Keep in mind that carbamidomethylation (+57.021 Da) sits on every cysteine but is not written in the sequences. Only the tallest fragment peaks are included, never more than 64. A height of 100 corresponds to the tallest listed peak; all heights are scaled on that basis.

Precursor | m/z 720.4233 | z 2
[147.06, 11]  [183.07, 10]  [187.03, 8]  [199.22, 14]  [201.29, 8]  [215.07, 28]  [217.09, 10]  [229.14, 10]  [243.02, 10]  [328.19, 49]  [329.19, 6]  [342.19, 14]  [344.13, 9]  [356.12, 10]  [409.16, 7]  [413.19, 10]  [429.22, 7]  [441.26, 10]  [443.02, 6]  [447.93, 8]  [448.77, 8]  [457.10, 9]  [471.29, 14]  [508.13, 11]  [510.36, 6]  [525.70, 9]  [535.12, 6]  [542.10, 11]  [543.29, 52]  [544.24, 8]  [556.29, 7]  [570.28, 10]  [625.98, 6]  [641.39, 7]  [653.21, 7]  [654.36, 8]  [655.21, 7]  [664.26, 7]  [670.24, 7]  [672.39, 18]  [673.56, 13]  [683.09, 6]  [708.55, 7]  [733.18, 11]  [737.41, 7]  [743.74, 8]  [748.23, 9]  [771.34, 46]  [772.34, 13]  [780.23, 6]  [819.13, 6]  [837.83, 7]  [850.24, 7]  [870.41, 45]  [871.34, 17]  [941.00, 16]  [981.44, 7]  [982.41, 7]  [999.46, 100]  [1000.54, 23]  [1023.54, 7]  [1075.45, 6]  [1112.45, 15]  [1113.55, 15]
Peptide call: VDLIEVVEPVTVK (very high)
Modified residues: none; Calculated mass: 1438.8283 Da; Explained intensity: 59%; Bonds covered: 8 of 12; Protein: Copper amine oxidase domain protein (HMPREF0389_01546, D6GTV7); Protein positions: 378-390; Species: Filifactor alocis; Order taken from the database: V1-D2, P9-V12
Matched peaks:
147.06	y1
187.03	a2
215.07	b2
229.14	y2-17
328.19	b3
413.19	a4
429.22	y4-17
441.26	b4
543.29	y5
544.24	y5 iso1
570.28	b5
641.39	a6
654.36	y6-18
672.39	y6
771.34	y7
772.34	y7 iso1
870.41	y8
871.34	y8 iso1
981.44	y9-18
982.41	y9-17
999.46	y9
1000.54	y9 iso1
1075.45	b10-18
1112.45	y10

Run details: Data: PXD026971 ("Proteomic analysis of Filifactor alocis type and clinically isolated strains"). The biological material was derived from Filifactor alocis. Experimental condition: material: cells; medium: fastidious anaerobe agar; time: 3 days; extract: tryptic digest (PreOmics iST). The digest was prepared with trypsin. Instrument: Orbitrap Fusion (fragmentation by HCD). Fragment masses are of low resolution, good to about 0.5 m/z.